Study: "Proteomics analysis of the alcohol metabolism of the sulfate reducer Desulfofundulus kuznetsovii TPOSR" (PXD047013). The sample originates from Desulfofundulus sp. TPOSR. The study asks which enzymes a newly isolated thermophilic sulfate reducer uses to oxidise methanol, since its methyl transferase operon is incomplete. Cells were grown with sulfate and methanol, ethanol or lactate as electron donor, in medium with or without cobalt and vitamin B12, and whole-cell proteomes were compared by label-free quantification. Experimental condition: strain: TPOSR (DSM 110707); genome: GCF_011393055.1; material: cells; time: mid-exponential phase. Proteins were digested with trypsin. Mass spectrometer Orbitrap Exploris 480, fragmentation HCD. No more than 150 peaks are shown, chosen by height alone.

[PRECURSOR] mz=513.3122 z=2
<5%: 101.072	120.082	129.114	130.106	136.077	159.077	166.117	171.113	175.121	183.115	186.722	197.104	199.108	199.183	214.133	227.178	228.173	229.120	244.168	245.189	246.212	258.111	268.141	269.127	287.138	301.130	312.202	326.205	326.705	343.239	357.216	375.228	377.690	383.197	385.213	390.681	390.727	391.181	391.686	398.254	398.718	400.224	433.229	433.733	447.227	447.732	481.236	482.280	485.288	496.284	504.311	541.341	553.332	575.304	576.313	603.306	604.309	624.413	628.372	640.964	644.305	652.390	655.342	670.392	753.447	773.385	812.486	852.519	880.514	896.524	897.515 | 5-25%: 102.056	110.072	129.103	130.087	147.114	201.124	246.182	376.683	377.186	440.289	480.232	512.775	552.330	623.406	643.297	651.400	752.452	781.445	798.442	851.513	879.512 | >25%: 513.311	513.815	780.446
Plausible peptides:
- GRALPGVEVK - 0.99
Mods: none | Molecular formula: C45H80N14O13 | Mass error: +6.7 ppm | Bonds covered: 6 of 9 | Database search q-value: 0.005 | Specificity: one end was not made by the enzyme
Assigned peaks:
- 513.311: precursor^2
- 780.446: b8
- 513.815: precursor^2 iso1
- 129.103: y1-H2O
- 147.114: y1
- 781.445: b8 iso1
- 651.400: b7
- 246.182: y2
- 879.512: b9
- 130.087: y1-NH3
- 752.452: a8
- 552.330: b6
- 851.513: a9
- 102.056: immonium E
- 623.406: a7
- 390.727: b8^2
- 398.254: b4
- 357.216: y3-H2O
- 326.205: b7^2
- 880.514: b9 iso1
- 628.372: y6
- 383.197: PGVE internal
- 375.228: y3
- 228.173: y2-H2O
- 553.332: b6 iso1
- 504.311: precursor-H2O^2
- 624.413: a7 iso1
- 852.519: a9 iso1
- 130.106: y1-H2O iso1
- 385.213: GVEV internal
- 812.486: y8
- 214.133: b2
- 129.114: immonium R
- 326.705: b7^2 iso1
- 197.104: b2-NH3
- 268.141: b3-NH3